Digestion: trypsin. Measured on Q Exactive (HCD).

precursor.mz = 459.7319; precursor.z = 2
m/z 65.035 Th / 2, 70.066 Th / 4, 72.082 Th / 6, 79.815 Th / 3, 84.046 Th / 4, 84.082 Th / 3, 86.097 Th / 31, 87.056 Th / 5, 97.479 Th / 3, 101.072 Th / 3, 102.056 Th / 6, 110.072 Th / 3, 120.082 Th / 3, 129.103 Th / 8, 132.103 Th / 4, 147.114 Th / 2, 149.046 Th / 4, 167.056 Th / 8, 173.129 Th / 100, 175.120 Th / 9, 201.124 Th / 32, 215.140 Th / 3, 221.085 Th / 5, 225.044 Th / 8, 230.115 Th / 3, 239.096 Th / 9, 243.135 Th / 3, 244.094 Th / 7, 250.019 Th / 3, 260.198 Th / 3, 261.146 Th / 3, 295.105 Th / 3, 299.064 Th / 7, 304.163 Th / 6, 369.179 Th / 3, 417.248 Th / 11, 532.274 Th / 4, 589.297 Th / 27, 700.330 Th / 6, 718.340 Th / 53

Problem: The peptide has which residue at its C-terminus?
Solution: That is arginine (R).

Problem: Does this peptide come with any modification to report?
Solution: None.

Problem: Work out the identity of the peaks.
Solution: y1 at 175.120, y2 at 304.163, y3 at 417.248, y4 at 532.274, y5 at 589.297, y6 at 718.340, b2 at 201.124, y6-H2O at 700.330, b4-H2O at 369.179, a2 at 173.129, internal-LE-CO at 215.140, internal-LE at 243.135, imm. E-H2O at 84.046, imm. L/I at 86.097, imm. E at 102.056

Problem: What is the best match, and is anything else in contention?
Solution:
1) SLEGDIER (prob. 0.99)

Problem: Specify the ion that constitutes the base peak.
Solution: The signal at m/z 173.129 is annotated a2: the first 2 residues (SL), charge 1+, minus CO.

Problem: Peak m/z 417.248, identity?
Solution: m/z 417.248 corresponds to y3, i.e. the last 3 residues (IER), charge 1+.

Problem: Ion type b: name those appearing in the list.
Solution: b2.

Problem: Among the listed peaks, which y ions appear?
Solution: y1, y2, y3, y4, y5 and y6.